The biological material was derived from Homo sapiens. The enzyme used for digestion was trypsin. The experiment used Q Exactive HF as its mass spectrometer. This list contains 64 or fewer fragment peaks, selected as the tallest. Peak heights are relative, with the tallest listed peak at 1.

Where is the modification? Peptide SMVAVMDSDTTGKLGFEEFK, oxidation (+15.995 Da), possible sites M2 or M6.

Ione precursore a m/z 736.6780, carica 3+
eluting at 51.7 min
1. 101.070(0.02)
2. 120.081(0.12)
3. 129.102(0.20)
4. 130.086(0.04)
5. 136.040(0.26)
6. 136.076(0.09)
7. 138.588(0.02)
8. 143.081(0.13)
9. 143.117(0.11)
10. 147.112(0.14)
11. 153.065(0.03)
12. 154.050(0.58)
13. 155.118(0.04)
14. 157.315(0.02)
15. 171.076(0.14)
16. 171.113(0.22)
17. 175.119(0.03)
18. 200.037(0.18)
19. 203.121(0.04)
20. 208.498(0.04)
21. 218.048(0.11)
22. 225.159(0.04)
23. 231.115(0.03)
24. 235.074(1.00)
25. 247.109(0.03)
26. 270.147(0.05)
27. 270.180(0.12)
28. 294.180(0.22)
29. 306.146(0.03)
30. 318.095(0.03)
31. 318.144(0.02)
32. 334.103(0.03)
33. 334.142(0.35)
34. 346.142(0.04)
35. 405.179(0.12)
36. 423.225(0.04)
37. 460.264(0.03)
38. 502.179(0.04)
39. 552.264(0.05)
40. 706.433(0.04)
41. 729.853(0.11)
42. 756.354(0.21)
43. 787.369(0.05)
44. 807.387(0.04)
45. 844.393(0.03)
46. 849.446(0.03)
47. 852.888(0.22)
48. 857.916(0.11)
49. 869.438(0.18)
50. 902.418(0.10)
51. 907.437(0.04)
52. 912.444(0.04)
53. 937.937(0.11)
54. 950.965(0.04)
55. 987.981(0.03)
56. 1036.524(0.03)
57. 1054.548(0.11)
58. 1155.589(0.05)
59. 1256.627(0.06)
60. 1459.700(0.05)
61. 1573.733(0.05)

SM(+15.99)VAVMDSDTTGKLGFEEFK, with M2 as the site. M2 accounts for b2 at 235.074, b3 at 334.142 and y15++ at 852.888, which M6 cannot do.

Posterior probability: 0.99
Matched peaks:
120.081  F immonium
129.102  y1-H2O
130.086  y1-NH3
143.117  VA-CO internal
147.112  y1
171.076  b2-CH4SO
171.113  VA internal
203.121  VM-CO internal
231.115  VM internal
235.074  b2
247.109  M(+15.99)V internal
270.180  VAV internal
294.180  y2
306.146  a3
334.103  MDS internal
334.142  b3
346.142  VMD internal
405.179  b4
423.225  y3
552.264  y4
729.853  y13++
756.354  y6
787.369  y14++
852.888  y15++
869.438  y7
902.418  y16++
937.937  y17++
1054.548  y9
1155.589  y10
1573.733  y14